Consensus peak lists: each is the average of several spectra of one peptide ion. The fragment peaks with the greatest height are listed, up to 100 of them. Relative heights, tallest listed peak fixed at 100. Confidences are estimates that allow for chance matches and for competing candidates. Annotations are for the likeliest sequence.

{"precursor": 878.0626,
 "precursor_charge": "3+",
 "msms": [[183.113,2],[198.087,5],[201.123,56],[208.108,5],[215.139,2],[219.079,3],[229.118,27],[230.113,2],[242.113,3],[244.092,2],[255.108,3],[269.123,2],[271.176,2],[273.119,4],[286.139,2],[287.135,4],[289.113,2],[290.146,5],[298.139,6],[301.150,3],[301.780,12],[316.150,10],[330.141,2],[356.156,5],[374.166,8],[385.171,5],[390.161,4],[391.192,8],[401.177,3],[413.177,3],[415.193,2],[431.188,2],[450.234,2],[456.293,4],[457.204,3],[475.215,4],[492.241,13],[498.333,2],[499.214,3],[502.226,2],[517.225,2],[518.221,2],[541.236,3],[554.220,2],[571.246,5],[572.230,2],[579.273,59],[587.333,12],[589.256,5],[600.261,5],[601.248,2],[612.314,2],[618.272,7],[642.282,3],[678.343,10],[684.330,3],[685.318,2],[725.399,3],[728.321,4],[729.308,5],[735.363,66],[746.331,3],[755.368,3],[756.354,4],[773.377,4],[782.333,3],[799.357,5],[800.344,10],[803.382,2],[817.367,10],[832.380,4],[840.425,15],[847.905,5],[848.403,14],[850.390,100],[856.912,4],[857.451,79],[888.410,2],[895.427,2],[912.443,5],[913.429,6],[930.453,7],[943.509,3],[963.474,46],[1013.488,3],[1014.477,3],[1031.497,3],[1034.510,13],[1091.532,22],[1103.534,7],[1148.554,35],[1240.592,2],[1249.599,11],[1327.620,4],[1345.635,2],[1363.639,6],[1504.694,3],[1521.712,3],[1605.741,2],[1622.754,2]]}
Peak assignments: 290.146 y2; 391.192 y3; 492.241 y4; 579.273 y5; 678.343 y6; 735.363 y7; 850.390 y8; 963.474 y9; 1034.510 y10; 1091.532 y11; 1148.554 y12; 1249.599 y13; 1363.639 y14; 229.118 b2; 316.150 b3; 517.225 b5; 618.272 b6; 746.331 b7; 817.367 b8; 930.453 b9; 1031.497 b10; 273.119 y2-NH3; 374.166 y3-NH3; 475.215 y4-NH3; 832.380 y8-H2O; 1345.635 y14-H2O; 298.139 b3-H2O; 385.171 b4-H2O; 499.214 b5-H2O; 600.261 b6-H2O; 601.248 b6-NH3; 728.321 b7-H2O; 729.308 b7-NH3; 799.357 b8-H2O; 800.344 b8-NH3; 912.443 b9-H2O; 913.429 b9-NH3; 1013.488 b10-H2O; 1014.477 b10-NH3; 201.123 a2; 215.139 internal-LT; 230.113 internal-TQ; 286.139 internal-IDG; 287.135 internal-TGGA; 289.113 internal-SSN; 301.150 internal-TQA; 330.141 internal-NTGG; 390.161 internal-SSNT; 415.193 internal-NTQA; 431.188 internal-SNTQ
Candidates:
- DLSSNTQALTGT[+79.9663]NTGGAIDGVSTTDR	favoured, 65%
- DLSSNTQALT[+79.9663]GTNTGGAIDGVSTTDR	outside chance, 30%
Positional isomers that this scan does not fully resolve.
Protein match: Ferrienterobactin receptor (fepA, P05825) | Position in protein: 398-423

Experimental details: organism=Escherichia coli. Ions fragmented via HCD.